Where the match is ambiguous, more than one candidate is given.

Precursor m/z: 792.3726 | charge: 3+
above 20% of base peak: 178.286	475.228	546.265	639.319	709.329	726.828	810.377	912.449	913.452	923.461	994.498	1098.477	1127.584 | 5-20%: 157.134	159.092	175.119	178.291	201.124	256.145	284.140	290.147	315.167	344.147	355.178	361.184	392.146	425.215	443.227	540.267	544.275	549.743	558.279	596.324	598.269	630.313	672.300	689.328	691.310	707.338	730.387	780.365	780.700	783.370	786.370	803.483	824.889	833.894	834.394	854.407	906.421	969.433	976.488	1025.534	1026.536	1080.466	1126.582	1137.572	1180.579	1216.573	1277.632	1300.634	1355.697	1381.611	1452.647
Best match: QSVQTYFDEPWALTYANADR
Confidence in the match: near certain, 99%
Modifications: none; Formula: C107H151N27O35; Calculated mass: 2374.0866 Da; Precursor mass error: +3.9 ppm; Intensity explained: 64%; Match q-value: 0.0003; Observed mass: 2374.096 Da; Order not shown by the fragments: Q1-V3
Fragment matches:
y(1) 175.119
y(2) 290.147
y(3) 361.184
y(4) 475.228
y(5) 546.265
y(6) 709.329
y(7) 810.377
y(8) 923.461
y(9) 994.498
y(10) 1180.579
y(11) 1277.632
y(11)^2+ 639.319
b(3) 315.167
b(4) 443.227
b(5) 544.275
b(6) 707.338
b(7) 854.407
b(8) 969.433
b(9) 1098.477
b(11) 1381.611
b(12) 1452.647
y(9)-18 976.488
y(11)-18^2+ 630.313
b(4)-18 425.215
b(6)-18 689.328
b(9)-18 1080.466
precursor-18^3+ 786.370
internal PW-28 256.145
internal PW 284.140
internal PWA 355.178
internal FDE 392.146
W immonium 159.092

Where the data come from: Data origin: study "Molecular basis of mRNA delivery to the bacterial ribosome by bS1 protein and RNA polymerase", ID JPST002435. Sample: Escherichia coli. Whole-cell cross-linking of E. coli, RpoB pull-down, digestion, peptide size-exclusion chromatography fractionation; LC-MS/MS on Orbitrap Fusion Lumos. Sample details: fraction: peptide SEC fraction 10. Protease for the digest: trypsin. Which instrument and fragmentation? Orbitrap Fusion Lumos and HCD.